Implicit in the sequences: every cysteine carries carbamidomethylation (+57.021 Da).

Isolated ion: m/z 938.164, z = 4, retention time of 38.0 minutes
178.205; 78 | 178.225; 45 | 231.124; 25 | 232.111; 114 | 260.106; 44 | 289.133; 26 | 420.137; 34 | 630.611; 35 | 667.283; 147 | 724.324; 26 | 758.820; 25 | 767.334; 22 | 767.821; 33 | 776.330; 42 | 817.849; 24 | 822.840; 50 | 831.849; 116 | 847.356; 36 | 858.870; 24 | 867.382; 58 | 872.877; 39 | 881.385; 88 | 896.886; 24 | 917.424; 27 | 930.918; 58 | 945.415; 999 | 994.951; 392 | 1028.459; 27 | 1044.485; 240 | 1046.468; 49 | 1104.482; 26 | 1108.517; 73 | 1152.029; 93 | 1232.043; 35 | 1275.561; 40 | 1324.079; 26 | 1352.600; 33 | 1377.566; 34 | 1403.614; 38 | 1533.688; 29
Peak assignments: 667.28 [y6+] | 1377.57 [y12+] | 1533.69 [y13+] | 767.33 [y13++] | 847.36 [y14++] | 896.89 [y15++] | 630.61 [y16+++] | 994.95 [y17++] | 1044.49 [y18++] | 1108.52 [y19++] | 1152.03 [y20++] | 1232.04 [y21++] | 1275.56 [y22++] | 1324.08 [y23++] | 1352.60 [y24++] | 260.11 [b2+] | 420.14 [b3+] | 945.42 [b7+] | 1046.47 [b8+] | 767.82 [b13++] | 831.85 [b14++] | 881.39 [b15++] | 930.92 [b16++] | 1028.46 [b26+++] | 758.82 [b13-H2O++] | 822.84 [b14-H2O++] | 872.88 [b15-NH3++] | 232.11 [a2+] | 289.13 [int CK]
Candidates:
1) CVCKHPYTGPSCSQVVPVCRPNPCQNSGTCSR (confident)
Modified residues: only the fixed ones
Cleavages seen: 17 of 31
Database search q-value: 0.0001
Neutral mass: 3748.627 Da
Order not shown by the fragments: C1-V2, K4-Y7, P21-N26, S27-R32

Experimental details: Biological source: Macaca mulatta. Recorded for this sample: material: depleted plasma; health: cortical injury of primary motor cortex; time: 14 days after injury (before second infusion). Digest: trypsin. For these measurements the instrument was Orbitrap Fusion Lumos and fragmentation was done by HCD.